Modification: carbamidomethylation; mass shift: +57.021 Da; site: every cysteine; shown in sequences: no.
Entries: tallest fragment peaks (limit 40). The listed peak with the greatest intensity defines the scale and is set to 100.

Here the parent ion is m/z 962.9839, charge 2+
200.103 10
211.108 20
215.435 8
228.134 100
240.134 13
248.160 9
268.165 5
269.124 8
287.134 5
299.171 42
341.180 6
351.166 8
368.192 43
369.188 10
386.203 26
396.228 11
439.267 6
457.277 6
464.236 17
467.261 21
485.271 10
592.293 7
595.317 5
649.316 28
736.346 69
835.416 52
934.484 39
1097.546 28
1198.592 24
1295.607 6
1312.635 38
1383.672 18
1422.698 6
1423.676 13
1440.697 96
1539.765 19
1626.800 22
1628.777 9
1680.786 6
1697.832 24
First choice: VQASVGANTYVVSGQSETK
Est. probability: 0.99
Next best: none found
Modifications: none | Chemical formula: C81H133N23O31 | Calculated mass: 1923.9538 Da | Precursor error: -0.3 ppm | Explained intensity: 91% | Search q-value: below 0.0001 | From protein: Nascent polypeptide-associated complex subunit beta (Esi_0063_0123, D7G5C4) | Species: Ectocarpus siliculosus | Precursor neutral mass: 1923.953 Da
Labelled peaks: 248.16 y2; 464.24 y4; 592.29 y5; 649.32 y6; 736.35 y7; 835.42 y8; 934.48 y9; 1097.55 y10; 1198.59 y11; 1312.64 y12; 1383.67 y13; 1440.70 y14; 1539.77 y15; 1626.80 y16; 1697.83 y17; 228.13 b2; 299.17 b3; 386.20 b4; 485.27 b5; 1295.61 y12-NH3; 1422.70 y14-H2O; 1423.68 y14-NH3; 211.11 b2-NH3; 368.19 b4-H2O; 467.26 b5-H2O; 595.32 b7-H2O; 457.28 a5; 200.10 int QA; 269.12 int QAS-H2O; 287.13 int QAS

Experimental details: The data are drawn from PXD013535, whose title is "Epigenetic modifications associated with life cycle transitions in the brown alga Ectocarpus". The sample under study is from Ectocarpus siliculosus. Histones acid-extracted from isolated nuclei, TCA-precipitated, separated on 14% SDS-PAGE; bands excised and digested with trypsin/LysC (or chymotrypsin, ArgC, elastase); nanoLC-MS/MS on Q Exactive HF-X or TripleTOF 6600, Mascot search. Sample conditions: strain: Ec32; material: histones from isolated nuclei; extract: acid-extracted histones, SDS-PAGE gel band, protease digest. Protease for the digest: trypsin. Acquired on Q Exactive HF-X with HCD.